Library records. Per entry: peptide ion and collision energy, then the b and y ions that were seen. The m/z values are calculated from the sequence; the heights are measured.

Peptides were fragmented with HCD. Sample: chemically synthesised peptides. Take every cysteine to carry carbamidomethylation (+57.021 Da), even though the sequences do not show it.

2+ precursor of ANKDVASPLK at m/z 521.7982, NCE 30
147.113(160) = y1
260.197(40) = y2
314.182(140) = b3
357.250(320) = y3
429.209(70) = b4
429.258(30) = y8^2
444.282(190) = y4
486.280(230) = y9^2
515.319(230) = y5
528.278(50) = b5
599.315(50) = b6
614.387(200) = y6
686.347(110) = b7
729.414(999) = y7
783.400(10) = b8
896.484(50) = b9
971.552(20) = y9

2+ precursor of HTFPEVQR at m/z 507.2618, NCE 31
175.119(100) = y1
239.114(619) = b2
314.674(50) = y5^2
386.182(70) = b3
402.246(110) = y3
531.289(20) = y4
612.278(20) = b5
628.341(779) = y5
775.410(999) = y6
876.457(759) = y7

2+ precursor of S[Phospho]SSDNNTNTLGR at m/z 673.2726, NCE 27
175.119(130) = y1
232.140(999) = y2
255.038(130) = b2
342.070(70) = b3
345.224(430) = y3
445.228(20) = y8^2
446.272(470) = y4
457.097(30) = b4
502.741(30) = y9^2
546.257(150) = y10^2
560.315(589) = y5
571.140(30) = b5
661.363(629) = y6
685.182(30) = b6
775.406(589) = y7
786.230(40) = b7
889.449(549) = y8
1004.476(659) = y9
1091.508(140) = y10

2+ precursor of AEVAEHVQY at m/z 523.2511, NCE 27
182.081(300) = y1
201.087(999) = b2
300.155(140) = b3
310.140(30) = y2
371.193(30) = b4
409.208(60) = y3
423.211(80) = y7^2
432.714(40) = b8^2
546.267(100) = y4
637.294(70) = b6
675.310(110) = y5
736.362(140) = b7
746.347(549) = y6
845.415(819) = y7
864.421(220) = b8
974.458(40) = y8

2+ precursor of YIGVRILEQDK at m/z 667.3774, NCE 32
147.113(818) = y1
262.140(726) = y2
277.155(363) = b2
334.176(182) = b3
390.198(272) = y3
519.241(182) = y4
529.304(272) = y9^2
585.846(454) = y10^2
589.346(182) = b5
632.325(91) = y5
702.430(91) = b6
815.514(363) = b7
901.510(91) = y7
944.556(818) = b8
1057.600(999) = y9
1072.615(454) = b9
1170.684(182) = y10
1187.642(726) = b10

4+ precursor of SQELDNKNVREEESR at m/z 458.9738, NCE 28
175.119(12) = y1
216.098(292) = b2
262.151(183) = y2
345.140(61) = b3
382.867(37) = y9^3
391.194(37) = y3
403.194(37) = y6^2
420.881(695) = y10^3
452.728(122) = y7^2
459.224(305) = y11^3
496.918(366) = y12^3
509.749(475) = y8^2
539.932(999) = y13^3
573.797(134) = y9^2
582.619(85) = y14^3
630.818(183) = y10^2
649.279(12) = y5
688.332(353) = y11^2
744.874(61) = y12^2

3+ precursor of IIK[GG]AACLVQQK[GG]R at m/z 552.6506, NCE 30
175.119(90) = y1
227.175(110) = b2
306.197(10) = b5^2
337.191(40) = y4^2
386.213(110) = b6^2
386.725(70) = y5^2
417.257(110) = y2
442.755(40) = b7^2
443.267(20) = y6^2
469.313(50) = b3
523.282(30) = y7^2
540.350(20) = b4
545.315(310) = y3
558.801(10) = y8^2
594.319(40) = y9^2
611.388(40) = b5
673.374(999) = y4
715.388(420) = y10^2
771.418(270) = b6
771.930(100) = y11^2
772.442(500) = y5
884.502(200) = b7
885.526(180) = y6
983.571(40) = b8
1045.557(50) = y7
1116.594(70) = y8
1187.631(40) = y9

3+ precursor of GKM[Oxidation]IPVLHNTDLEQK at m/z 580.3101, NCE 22
186.124(666) = b2
647.344(999) = y11^2
703.886(333) = y12^2
732.879(333) = b13^2
733.373(333) = y6
777.403(999) = y13^2

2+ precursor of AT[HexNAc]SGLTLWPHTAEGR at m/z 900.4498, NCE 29
232.140(60) = y2
533.268(40) = y5
584.299(50) = y10^2
670.327(40) = y6
712.868(140) = y13^2
767.379(999) = y7
953.459(490) = y8
1066.543(170) = y9
1167.591(170) = y10